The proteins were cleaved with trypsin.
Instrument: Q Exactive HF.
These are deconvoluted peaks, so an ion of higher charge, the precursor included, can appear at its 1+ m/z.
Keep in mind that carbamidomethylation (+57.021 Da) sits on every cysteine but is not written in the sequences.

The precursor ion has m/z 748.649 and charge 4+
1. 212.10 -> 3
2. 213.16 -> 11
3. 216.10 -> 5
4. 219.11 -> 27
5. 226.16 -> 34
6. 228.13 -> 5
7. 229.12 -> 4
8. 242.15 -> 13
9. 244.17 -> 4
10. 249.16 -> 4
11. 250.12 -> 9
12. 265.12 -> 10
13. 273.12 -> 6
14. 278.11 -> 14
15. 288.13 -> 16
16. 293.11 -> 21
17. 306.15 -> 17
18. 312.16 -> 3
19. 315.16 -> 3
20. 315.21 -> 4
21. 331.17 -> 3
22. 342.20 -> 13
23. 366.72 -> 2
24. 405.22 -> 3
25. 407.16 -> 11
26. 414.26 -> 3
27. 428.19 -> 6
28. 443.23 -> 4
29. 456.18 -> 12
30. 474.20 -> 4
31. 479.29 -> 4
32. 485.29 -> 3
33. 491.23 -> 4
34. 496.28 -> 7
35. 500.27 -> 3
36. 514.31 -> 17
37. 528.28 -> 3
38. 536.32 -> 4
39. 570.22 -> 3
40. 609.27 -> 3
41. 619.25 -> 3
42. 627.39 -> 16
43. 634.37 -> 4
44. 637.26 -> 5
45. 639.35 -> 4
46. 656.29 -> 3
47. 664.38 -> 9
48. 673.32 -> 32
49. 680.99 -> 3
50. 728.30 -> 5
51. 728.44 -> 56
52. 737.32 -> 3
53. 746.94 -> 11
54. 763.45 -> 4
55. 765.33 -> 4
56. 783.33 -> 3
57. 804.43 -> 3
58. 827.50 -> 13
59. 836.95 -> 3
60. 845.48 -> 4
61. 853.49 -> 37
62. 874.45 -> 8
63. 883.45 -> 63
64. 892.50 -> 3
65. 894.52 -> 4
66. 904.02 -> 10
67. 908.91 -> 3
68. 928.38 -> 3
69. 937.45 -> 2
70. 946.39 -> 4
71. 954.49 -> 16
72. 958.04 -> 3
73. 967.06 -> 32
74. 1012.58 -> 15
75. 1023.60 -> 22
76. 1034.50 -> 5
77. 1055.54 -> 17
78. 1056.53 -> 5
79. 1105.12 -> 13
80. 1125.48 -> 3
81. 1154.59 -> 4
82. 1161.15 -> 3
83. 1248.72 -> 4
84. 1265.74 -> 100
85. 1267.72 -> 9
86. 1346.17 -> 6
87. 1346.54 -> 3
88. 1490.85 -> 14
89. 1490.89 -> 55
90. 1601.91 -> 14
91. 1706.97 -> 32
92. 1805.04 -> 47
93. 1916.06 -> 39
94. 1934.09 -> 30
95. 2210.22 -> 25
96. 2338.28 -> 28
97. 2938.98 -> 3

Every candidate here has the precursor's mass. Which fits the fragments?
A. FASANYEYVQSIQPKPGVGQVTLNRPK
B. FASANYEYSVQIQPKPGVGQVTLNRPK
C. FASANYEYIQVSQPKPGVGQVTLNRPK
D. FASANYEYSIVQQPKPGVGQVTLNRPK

C, which is FASANYEYIQVSQPKPGVGQVTLNRPK. Count of matched b and y ions: 17 for A, 17 for B, 20 for C and 17 for D.

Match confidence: very high
Labelled peaks:
  1265.74 y_12+
  728.44 y_6+
  1490.89 y_14+
  1805.04 y_17+
  1916.06 y_18-NH3+
  853.49 y_16++
  226.16 y_2-H2O+
  967.06 y_18++
  2338.28 y_21+
  219.11 b_2+
  1023.60 y_19++
  293.11 internal YE
  514.31 y_4+
  306.15 b_3+
  288.13 b_3-H2O+
  627.39 y_5+
  1012.58 y_9+
  278.11 internal NY
  1601.91 y_15-NH3+
  1105.12 y_20++
  827.50 y_7+
  242.15 internal IQ
  456.18 internal YEY
  407.16 internal NYE
  265.12 internal YE-CO
  250.12 internal NY-CO
  273.12 internal SAN
  216.10 internal SQ
  637.26 b_6-NH3+
  228.13 internal QV
  474.20 b_5-NH3+
  1248.72 y_12-NH3+
  536.32 internal PKPGVG
  946.39 b_8+
  244.17 y_2+
  765.33 b_7-H2O+
  894.52 y_17-NH3++
  491.23 b_5+
  928.38 b_8-H2O+
  570.22 internal NYEY
  958.04 y_18-H2O++
  783.33 b_7+
  414.26 y_7++
  315.16 internal QVS
  1161.15 y_21-NH3++
  405.22 internal YIQ
  485.29 internal TLNR